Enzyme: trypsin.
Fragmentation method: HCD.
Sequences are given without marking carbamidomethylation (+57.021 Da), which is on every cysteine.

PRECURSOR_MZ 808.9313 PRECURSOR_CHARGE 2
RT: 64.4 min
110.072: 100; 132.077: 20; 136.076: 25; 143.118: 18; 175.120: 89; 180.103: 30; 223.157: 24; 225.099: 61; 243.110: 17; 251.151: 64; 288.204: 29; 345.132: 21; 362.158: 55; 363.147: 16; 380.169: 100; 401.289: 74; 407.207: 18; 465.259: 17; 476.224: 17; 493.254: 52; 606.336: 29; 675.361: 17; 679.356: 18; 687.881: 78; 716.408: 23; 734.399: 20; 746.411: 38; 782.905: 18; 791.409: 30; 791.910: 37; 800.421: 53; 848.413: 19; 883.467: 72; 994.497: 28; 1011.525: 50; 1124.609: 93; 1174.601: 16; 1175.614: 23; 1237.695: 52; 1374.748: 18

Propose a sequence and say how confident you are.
{"NQHLLQHTQ[Deamidated]DLLR": "99%"}

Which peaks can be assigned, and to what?
110.072 (immonium H) | 175.120 (y1) | 223.157 (internal HL-CO) | 225.099 (b2-H2O) | 243.110 (b2) | 251.151 (internal HL) | 288.204 (y2) | 362.158 (b3-H2O) | 363.147 (b3-NH3) | 380.169 (b3) | 401.289 (y3) | 465.259 (a4) | 476.224 (b4-NH3) | 493.254 (b4) | 606.336 (b5) | 687.881 (y11++) | 734.399 (b6) | 746.411 (y6) | 800.421 (precursor-NH3++) | 883.467 (y7) | 994.497 (y8-NH3) | 1011.525 (y8) | 1124.609 (y9) | 1237.695 (y10) | 1374.748 (y11)

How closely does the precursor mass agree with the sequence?
Compared with the calculated m/z (808.9288), the error amounts to +3.1 ppm.